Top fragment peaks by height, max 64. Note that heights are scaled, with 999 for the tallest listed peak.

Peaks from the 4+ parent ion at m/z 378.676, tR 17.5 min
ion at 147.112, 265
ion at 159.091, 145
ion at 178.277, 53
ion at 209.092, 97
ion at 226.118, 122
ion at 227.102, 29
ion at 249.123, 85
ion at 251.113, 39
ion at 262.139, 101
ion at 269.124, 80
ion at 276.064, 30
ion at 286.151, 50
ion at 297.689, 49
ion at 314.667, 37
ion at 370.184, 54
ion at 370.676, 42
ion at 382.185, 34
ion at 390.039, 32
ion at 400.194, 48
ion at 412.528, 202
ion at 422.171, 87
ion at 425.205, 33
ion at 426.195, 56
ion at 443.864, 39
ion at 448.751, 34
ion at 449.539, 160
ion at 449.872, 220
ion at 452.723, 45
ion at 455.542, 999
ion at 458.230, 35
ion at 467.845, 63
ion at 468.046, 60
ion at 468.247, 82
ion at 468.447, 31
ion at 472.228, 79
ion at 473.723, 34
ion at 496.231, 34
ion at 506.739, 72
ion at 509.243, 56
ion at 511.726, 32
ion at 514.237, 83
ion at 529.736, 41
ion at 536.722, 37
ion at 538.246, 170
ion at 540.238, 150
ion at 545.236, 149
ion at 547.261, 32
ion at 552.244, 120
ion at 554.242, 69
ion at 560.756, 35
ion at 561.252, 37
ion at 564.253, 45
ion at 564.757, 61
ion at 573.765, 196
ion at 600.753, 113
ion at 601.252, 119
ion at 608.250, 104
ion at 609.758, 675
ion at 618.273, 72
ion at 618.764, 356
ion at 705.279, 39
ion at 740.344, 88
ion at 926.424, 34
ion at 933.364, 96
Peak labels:
* 147.112 = y(1)
* 262.139 = y(2)
* 422.171 = y(3)
* 608.250 = y(4)
* 426.195 = y(6)(2+)
* 511.726 = y(8)(2+)
* 540.238 = y(9)(2+)
* 412.528 = y(10)(3+)
* 455.542 = y(11)(3+)
* 547.261 = b(5)
* 452.723 = b(8)(2+)
* 472.228 = b(4)-H2O
* 249.123 = a(2)
* 400.194 = internal-ERGG
* 159.091 = immonium W
Best match: FERGGNSRWC(+57.02)DK (high, 99%)
Mods: carbamidomethylation on C10
Molecular formula: C63H94N22O20S
Calculated monoisotopic mass: 1510.6735 Da
Explained intensity: 36%
Cleavages seen: 10 of 11
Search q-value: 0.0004

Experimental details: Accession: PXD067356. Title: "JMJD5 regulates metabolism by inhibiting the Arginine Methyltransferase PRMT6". The study's record names Homo sapiens and Mus musculus. Sample conditions: genotype: JMJD5 catalytically dead mutant. Enzymatic digestion was performed using trypsin. Instrument and fragmentation method: Orbitrap Fusion Lumos, HCD.